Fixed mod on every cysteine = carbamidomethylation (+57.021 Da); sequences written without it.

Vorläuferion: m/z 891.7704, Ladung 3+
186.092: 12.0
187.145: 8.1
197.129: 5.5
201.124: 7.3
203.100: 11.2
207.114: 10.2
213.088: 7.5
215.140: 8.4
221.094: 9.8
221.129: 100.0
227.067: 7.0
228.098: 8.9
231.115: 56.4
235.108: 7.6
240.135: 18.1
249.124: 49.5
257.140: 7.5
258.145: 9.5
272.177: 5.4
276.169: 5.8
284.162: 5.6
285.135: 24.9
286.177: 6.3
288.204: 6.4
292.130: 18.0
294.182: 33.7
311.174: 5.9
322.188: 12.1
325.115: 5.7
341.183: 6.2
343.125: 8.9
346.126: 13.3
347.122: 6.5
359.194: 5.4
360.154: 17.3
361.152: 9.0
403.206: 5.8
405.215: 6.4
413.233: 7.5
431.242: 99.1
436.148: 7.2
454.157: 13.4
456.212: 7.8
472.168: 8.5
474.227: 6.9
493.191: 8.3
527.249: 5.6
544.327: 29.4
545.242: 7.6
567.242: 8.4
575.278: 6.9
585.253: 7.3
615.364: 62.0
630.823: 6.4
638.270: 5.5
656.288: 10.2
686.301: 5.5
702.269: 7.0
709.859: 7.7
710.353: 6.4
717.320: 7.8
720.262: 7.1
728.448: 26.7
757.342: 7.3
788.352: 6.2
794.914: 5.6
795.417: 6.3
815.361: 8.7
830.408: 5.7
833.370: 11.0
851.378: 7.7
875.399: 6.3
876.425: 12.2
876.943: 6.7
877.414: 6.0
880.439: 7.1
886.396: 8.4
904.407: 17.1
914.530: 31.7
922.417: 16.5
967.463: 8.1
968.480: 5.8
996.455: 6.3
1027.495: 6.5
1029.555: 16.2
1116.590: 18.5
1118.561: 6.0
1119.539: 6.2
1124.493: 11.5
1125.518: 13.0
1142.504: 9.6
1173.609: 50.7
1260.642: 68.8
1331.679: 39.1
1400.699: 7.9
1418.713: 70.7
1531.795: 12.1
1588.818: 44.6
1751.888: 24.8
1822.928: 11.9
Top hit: FTEDGSTLAYGLSASGSDWIAIHFK [near certain, 99%]
Modified residues: none
Chemical formula: C122H177N29O39
Calculated monoisotopic mass: 2672.2758 Da
Explained intensity: 76%
Bond coverage: 18 of 24
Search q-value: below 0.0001
Observed mass: 2672.289 Da
Matched peaks:
ion	m/z
a2	221.129
y3	431.242
y13	1418.713
y11	1260.642
y5	615.364
b2-H2O	231.115
y10	1173.609
b2	249.124
y15	1588.818
y12	1331.679
y2	294.182
y7	914.530
y4	544.327
y6	728.448
int HF	285.135
y16	1751.888
y9	1116.590
int GLS-H2O	240.135
int AYG	292.130
b3-H2O	360.154
b9-H2O	904.407
b9	922.417
y8	1029.555
int TED	346.126
int AIH	322.188
y14	1531.795
y17	1822.928
b11-H2O	1124.493
b8-H2O	833.370
int AY-CO	207.114
int YG	221.094
b11	1142.504
int GLS	258.145
int TL	215.140
b4	493.191
int TL-CO	187.145
y13-H2O	1400.699
b8	851.378
y13 2+	709.859
int AY	235.108
int HF-CO	257.140
y3-H2O	413.233
int LS	201.124
int SGSD	347.122
int LAYG	405.215
y11 2+	630.823
int TLA	286.177
y15 2+ M+1	795.417
y15 2+	794.914
int TL-H2O	197.129
int GSTL	359.194

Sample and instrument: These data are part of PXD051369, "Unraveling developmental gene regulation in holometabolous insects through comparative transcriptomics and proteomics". The sample was obtained from Bombyx mori. Sample conditions: material: whole animal; time: pupa, day 3 post-pupation; stage: pupa. Protease: trypsin. The spectra come from Orbitrap Exploris 480, and fragmentation was by HCD.